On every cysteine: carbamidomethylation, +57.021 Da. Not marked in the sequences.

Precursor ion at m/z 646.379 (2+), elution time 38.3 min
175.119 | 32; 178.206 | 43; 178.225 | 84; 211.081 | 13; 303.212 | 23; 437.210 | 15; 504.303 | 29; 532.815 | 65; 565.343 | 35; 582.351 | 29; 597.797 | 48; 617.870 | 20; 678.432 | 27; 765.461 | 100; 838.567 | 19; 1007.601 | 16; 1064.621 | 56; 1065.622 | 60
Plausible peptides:
1) AGVGK[+114.0429]SLYVKR: 0.99
Modified residues: a diglycine remnant of ubiquitin on K5; Elemental formula: C57H98N18O16; Monoisotopic mass: 1290.7408 Da; Explained intensity: 66%; Bond coverage: 8 of 10; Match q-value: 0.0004; Taxon: Homo sapiens
Peak identities: 765.461 is y_6, 532.815 is y_8++, 1065.622 is y_8 iso1, 1064.621 is y_8, 565.343 is y_4, 175.119 is y_1, 504.303 is y_7++, 582.351 is y_9++, 678.432 is y_5, 303.212 is y_2, 1007.601 is y_7

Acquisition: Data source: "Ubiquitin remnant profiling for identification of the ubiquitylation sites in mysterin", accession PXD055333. The sample under study is from Homo sapiens. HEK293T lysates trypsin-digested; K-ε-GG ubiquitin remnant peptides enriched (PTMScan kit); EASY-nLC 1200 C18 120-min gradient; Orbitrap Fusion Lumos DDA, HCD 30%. Conditions of this sample: strain: HEK293T; material: cells; genotype: mysterin RZ finger mutant (H4509A) overexpression; extract: K-ε-GG ubiquitin remnant peptide enrichment. Protein cleavage by trypsin. Spectra were recorded on Orbitrap Fusion Lumos using HCD fragmentation.